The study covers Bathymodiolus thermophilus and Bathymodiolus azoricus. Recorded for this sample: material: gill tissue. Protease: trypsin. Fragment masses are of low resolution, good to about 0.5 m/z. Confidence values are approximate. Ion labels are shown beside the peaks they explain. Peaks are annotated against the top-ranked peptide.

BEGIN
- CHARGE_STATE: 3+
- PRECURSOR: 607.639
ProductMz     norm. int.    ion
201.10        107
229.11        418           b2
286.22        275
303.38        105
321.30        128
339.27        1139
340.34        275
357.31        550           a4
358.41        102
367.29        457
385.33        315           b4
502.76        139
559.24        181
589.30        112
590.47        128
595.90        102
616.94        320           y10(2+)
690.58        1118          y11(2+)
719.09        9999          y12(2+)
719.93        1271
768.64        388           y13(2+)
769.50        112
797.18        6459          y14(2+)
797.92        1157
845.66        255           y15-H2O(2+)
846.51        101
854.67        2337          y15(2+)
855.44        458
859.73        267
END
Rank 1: IDGVGFDILQDESEKR - confident
Chemical formula: C78H125N21O29; Matched intensity: 77%; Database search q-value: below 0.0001; Measured neutral mass: 1819.895 Da